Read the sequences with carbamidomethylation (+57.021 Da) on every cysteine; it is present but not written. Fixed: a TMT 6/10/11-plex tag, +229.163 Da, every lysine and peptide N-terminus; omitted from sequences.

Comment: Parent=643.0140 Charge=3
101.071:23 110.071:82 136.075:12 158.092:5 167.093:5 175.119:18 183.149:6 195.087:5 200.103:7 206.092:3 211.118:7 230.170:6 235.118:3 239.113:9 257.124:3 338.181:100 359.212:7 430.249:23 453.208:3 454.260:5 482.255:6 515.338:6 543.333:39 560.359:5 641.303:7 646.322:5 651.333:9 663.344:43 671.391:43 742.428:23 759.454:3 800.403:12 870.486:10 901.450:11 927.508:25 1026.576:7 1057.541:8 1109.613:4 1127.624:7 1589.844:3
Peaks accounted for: 175.12: y1, 338.18: y2, 453.21: y3, 663.34: y5, 800.40: y6, 901.45: y7, 1057.54: y9, 359.21: b1, 430.25: b2, 543.33: b3, 671.39: b4, 742.43: b5, 870.49: b6, 927.51: b7, 1026.58: b8, 1127.62: b9, 1589.84: b13, 158.09: y1-NH3, 646.32: y5-NH3, 1109.61: b9-H2O, 515.34: a3, 200.10: internal QA, 211.12: internal TH-CO, 235.12: internal HP, 239.11: internal TH, 257.12: internal AQG, 101.07: Imm-Q, 110.07: Imm-H, 136.08: Imm-Y, 230.17: whole tag
Proposed sequence: EAIQAQGVTHPIDYR (0.99)
Modifications: only the fixed ones
Molecular formula: C82[13C]4H136N23[15N]O26
Precursor error: +2.1 ppm
Share of listed intensity explained: 91%
Bond coverage: 13 of 14
Residues whose order the peaks leave open: P11-I12

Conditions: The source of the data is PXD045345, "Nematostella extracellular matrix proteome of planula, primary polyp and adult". The sample analysed here came from Nematostella vectensis. Experimental condition: material: decellularized mesoglea (extracellular matrix). Cleavage enzyme: trypsin. Instrument = Q Exactive.